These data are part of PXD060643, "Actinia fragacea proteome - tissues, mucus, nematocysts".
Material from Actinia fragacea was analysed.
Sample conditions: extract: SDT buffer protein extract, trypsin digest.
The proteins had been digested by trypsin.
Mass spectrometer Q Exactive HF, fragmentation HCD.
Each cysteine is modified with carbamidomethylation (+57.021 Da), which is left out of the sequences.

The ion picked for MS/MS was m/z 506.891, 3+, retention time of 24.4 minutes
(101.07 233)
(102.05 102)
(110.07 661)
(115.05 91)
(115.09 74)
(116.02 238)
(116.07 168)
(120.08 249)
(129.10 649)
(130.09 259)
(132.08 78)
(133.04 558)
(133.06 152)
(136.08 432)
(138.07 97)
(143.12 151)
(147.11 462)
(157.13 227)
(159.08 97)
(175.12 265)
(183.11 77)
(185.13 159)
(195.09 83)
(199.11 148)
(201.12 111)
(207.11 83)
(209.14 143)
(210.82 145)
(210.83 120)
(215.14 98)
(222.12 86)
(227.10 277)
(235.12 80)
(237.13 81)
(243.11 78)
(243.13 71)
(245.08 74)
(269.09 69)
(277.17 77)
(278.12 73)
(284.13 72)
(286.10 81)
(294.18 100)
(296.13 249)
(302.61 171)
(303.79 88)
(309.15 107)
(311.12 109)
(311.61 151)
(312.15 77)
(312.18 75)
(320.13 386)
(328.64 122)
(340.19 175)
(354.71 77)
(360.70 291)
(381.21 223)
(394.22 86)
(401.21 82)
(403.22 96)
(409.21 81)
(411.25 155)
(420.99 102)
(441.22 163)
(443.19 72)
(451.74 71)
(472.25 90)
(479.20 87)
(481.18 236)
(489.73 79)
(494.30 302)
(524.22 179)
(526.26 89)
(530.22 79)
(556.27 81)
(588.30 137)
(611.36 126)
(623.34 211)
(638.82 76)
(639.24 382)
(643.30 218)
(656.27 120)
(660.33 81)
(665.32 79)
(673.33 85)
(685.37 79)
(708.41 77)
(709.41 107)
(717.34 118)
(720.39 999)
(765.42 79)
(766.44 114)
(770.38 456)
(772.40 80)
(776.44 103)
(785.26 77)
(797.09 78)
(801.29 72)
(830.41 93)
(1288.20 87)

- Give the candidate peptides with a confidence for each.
  SAHGGNDCPELSFK
Confidence: very strong, 99%

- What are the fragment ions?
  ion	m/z
imm(E)	102.05
imm(H)	110.07
imm(F)	120.08
y1-H2O	129.10
y1-NH3	130.09
imm(C(cam))	133.04
y1	147.11
b2	159.08
b3-H2O	278.12
y2	294.18
b3	296.13
b7-H2O++	311.12
b7-NH3++	311.61
y5++	312.18
b7++	320.13
int(PEL)	340.19
y6++	360.70
y3	381.21
y4	494.30
b6	524.22
y5	623.34
b7	639.24
y6	720.39

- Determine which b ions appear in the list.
  b2, b3, b6 and b7.